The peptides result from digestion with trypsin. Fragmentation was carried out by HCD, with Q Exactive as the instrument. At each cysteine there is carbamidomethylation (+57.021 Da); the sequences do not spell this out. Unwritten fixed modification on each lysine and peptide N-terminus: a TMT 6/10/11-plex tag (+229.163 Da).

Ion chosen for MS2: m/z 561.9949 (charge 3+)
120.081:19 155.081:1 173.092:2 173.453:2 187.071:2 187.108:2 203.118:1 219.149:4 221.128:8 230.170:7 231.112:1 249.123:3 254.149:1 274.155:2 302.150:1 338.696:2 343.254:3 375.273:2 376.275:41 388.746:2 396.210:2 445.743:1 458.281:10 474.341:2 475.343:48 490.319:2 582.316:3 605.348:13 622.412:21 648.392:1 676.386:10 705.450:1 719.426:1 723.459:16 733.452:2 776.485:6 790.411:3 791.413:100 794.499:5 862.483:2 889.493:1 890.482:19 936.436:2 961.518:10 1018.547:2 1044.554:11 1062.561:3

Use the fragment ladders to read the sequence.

The neutral mass calculated from the precursor m/z 561.9949 and charge 3+ is 1682.963 Da.

We read the y series from the C-terminus, starting from water plus a proton (19.018):
y1 376.275: +357.257 = K(+229.16)
y2 475.343: +99.068 = V
y3 622.412: +147.069 = F
y4 723.459: +101.047 = T
y5 794.499: +71.040 = A
Difference between MH+ and the last y ion: 889.47 = residues left unassigned

Reading from the N-terminal end, the b series starts at a proton (1.007):
b1 343.254: +342.247 = L/I with the terminal +229.16
b2 458.281: +115.027 = D
b3 605.348: +147.067 = F
b4 676.386: +71.038 = A
b5 791.413: +115.027 = D
b6 890.482: +99.069 = V
b7 961.518: +71.036 = A
b8 1062.561: +101.043 = T
Delta (MH+ - H2O - last b): 603.40 = residues left unassigned

Record: peptide LDFADVATFVK, matched; mass 1682.965 Da, calculated. These steps cannot tell L from I.

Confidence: 99%
Peak labels:
* 120.081 = imm(F)
* 155.081 = int AT-H2O
* 173.092 = int AT
* 187.071 = int AD
* 221.128 = int TF-CO
* 230.170 = whole tag
* 231.112 = int TF-H2O
* 249.123 = int TF
* 343.254 = b1
* 376.275 = y1
* 388.746 = y5-H2O++
* 458.281 = b2
* 475.343 = y2
* 605.348 = b3
* 622.412 = y3
* 648.392 = a4
* 676.386 = b4
* 705.450 = y4-H2O
* 723.459 = y4
* 776.485 = y5-H2O
* 791.413 = b5
* 794.499 = y5
* 862.483 = a6
* 890.482 = b6
* 961.518 = b7
* 1044.554 = b8-H2O
* 1062.561 = b8